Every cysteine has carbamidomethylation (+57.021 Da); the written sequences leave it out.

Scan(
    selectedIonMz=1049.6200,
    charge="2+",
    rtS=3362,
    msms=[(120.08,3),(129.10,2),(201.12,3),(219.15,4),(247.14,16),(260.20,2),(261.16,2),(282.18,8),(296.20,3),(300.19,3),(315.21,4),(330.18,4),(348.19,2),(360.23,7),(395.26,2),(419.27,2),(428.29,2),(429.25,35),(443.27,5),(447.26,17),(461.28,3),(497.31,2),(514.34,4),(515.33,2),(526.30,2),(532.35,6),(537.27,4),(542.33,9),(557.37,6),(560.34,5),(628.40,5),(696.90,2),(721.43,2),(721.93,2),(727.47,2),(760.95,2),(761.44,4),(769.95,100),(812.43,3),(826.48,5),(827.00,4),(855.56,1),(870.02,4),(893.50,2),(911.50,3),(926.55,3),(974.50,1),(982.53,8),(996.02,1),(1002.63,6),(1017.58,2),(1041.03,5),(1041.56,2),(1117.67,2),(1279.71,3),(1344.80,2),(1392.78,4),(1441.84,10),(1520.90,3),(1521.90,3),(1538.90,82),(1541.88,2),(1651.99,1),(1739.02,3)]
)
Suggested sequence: VFISLPPNLDFKVAPSILK (prob. 99%)
PTMs: none
Theoretical neutral mass: 2097.2238 Da
Precursor mass error: +0.8 ppm
Bond coverage: 13 of 18
Measured neutral mass: 2097.225 Da
Residues whose order the peaks leave open: V1-F2, N8-L9, P15-I17, L18-K19
Ions assigned: 120.08 is immonium F, 129.10 is y1-H2O, 201.12 is internal-IS, 219.15 is a2, 247.14 is b2, 260.20 is y2, 261.16 is internal-FI, 330.18 is internal-FIS-H2O, 348.19 is internal-FIS, 360.23 is b3, 419.27 is a4, 429.25 is b4-H2O, 447.26 is b4, 461.28 is internal-FISL, 532.35 is a5, 537.27 is internal-PPNLD, 542.33 is b5-H2O, 557.37 is y5, 560.34 is b5, 628.40 is y6, 721.43 is y13++, 721.93 is y13++ 13C, 727.47 is y7, 760.95 is y14-H2O++, 761.44 is y14-NH3++, 769.95 is y14++, 826.48 is y15++, 855.56 is y8, 870.02 is y16++, 911.50 is b17-NH3++, 926.55 is y17++, 1002.63 is y9, 1117.67 is y10, 1344.80 is y12, 1441.84 is y13, 1520.90 is y14-H2O, 1521.90 is y14-H2O 13C, 1538.90 is y14, 1541.88 is b14, 1651.99 is y15, 1739.02 is y16

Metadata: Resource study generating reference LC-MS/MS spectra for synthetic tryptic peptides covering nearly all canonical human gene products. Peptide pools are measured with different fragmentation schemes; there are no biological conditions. Experimental condition: run type: standard. For these spectra the fragmentation method was HCD. Sample: chemically synthesised peptides.